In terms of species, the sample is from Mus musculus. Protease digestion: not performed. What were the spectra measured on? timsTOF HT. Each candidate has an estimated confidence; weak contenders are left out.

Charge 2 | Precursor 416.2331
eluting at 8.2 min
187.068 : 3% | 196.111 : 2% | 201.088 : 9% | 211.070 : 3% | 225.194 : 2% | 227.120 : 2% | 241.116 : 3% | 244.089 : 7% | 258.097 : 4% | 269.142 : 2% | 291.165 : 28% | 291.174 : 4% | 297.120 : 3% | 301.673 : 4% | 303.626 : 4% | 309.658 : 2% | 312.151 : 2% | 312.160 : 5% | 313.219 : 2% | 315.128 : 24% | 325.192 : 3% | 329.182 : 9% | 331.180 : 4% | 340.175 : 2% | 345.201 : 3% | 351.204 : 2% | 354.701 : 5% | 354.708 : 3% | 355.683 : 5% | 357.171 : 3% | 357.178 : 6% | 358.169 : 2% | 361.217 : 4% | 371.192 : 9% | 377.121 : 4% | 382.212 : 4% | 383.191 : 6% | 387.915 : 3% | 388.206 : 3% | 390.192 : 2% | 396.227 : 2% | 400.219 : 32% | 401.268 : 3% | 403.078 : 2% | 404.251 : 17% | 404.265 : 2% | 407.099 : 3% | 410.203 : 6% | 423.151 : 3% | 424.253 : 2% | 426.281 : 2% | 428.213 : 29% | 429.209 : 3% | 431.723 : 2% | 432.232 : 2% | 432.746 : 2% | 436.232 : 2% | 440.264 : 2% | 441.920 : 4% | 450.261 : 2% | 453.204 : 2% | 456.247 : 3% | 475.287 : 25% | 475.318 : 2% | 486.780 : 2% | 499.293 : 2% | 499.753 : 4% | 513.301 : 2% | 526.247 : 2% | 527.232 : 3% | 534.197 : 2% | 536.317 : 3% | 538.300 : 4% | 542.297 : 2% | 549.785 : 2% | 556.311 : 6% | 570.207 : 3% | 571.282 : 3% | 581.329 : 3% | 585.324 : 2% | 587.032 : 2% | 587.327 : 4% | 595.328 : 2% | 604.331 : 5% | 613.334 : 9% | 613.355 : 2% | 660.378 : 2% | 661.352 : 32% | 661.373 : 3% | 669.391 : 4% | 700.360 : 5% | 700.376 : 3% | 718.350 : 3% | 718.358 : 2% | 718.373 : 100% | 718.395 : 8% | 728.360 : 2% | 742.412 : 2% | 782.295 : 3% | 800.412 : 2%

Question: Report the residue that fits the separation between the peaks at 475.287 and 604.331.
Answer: gap=129.044; residue=glutamate (E); residue mass=129.043

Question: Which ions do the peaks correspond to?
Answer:
| m/z | ion |
|---|---|
| 291.165 | y3 |
| 404.251 | y4 |
| 475.287 | y5 |
| 604.331 | y6 |
| 661.352 | y7 |
| 331.180 | y7++ |
| 718.373 | y8 |
| 357.178 | b4 |
| 428.213 | b5 |
| 669.391 | b7 |
| 700.360 | y8-H2O |
| 410.203 | b5-H2O |
| 354.708 | b8-H2O++ |
| 329.182 | a4 |
| 400.219 | a5 |
| 201.088 | internal-EA |
| 315.128 | internal-GGEA |
| 371.192 | internal-GEAI |

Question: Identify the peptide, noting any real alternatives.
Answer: LGGEAIKGS
Assignment confidence: 0.99

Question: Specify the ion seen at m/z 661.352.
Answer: m/z 661.352: y7, the last 7 residues (GEAIKGS), charge 1+.

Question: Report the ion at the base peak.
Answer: mz=718.373; ion=y8; description=the last 8 residues (GGEAIKGS), charge 1+